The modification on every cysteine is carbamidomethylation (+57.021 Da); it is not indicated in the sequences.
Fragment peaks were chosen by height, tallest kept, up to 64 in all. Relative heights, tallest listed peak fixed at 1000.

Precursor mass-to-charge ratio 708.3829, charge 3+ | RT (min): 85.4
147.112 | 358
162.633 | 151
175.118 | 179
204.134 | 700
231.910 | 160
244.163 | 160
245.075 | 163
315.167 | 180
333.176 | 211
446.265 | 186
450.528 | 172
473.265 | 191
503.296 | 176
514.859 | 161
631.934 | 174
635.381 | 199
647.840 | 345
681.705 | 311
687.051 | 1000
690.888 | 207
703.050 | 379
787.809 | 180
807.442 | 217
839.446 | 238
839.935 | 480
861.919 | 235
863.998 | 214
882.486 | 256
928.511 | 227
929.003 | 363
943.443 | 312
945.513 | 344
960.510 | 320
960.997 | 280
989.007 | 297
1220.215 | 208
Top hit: RPRPNVAEIM(ox)NIVGNIEGK
Probability correct: 90%
Alternatives: -
Molecular formula: C90H155N29O28S
Calculated monoisotopic mass: 2122.1317 Da
Error: -2.3 ppm
Share of listed intensity explained: 39%
Backbone bonds with an ion: 5 of 18
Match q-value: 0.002
Organism: Bacillus atrophaeus
Neutral mass: 2122.127 Da
Assigned peaks:
y1	147.11
y2	204.13
y3-H2O	315.17
y3	333.18
y4	446.27
b11^2+	647.84
prec-CH4SO^3+	687.05
b15^2+	839.45
b17^2+	960.51
b18^2+	989.01

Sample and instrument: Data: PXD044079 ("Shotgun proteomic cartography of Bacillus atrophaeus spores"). The sample was sourced from Bacillus atrophaeus ATCC 9372. Sample details: strain: ATCC 9372; material: spores; extract: SDS-PAGE single band, trypsin digest. Digestion protease: trypsin. Spectrometer: Q Exactive HF.